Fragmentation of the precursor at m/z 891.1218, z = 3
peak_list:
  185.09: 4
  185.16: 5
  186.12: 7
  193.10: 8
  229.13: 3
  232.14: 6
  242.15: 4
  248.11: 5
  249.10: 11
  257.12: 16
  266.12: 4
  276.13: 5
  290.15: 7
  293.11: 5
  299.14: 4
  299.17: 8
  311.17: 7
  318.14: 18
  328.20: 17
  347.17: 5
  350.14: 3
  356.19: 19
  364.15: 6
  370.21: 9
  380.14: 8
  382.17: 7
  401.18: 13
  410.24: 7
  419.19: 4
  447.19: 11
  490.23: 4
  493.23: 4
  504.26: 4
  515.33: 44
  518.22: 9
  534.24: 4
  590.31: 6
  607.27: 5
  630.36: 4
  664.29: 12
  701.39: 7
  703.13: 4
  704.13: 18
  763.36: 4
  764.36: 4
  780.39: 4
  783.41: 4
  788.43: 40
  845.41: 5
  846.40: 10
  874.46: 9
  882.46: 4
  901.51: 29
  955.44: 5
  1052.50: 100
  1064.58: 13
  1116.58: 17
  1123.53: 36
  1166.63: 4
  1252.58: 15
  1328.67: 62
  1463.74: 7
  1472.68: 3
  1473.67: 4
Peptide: QHMLNGVTIVDPSNTYISADAVIGR (prob. 90%)
Monoisotopic mass: 2670.3435 Da | Mass error: +0.0 ppm | Source protein: Bifunctional protein GlmU (glmU, A0A0B6AYL8) | Residues: 247-271 | Measured neutral mass: 2670.344 Da
What each peak is:
ion	m/z
y2	232.14
y5	515.33
y6	630.36
y7	701.39
y8	788.43
y9	901.51
y10	1064.58
y14	1463.74
b2	266.12
b7	780.39
y3-NH3	328.20
b2-H2O	248.11
b2-NH3	249.10
b3-NH3	380.14
b4-NH3	493.23
b5-NH3	607.27
b6-NH3	664.29
b7-NH3	763.36
PSN internal	299.14
Probable second peptide in the scan: AANVVPDYAVAQFYVR/2 at m/z 891.96, with b3 257.12, b4 356.19, y6 783.41, y9 1116.58, y11 1328.67

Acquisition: The origin of the sample is Priestia megaterium NBRC 15308 = ATCC 14581. Sample details: strain: NBRC 15308 (ATCC 14581). Proteins were cut into peptides with trypsin. The mass spectrometer was Q Exactive.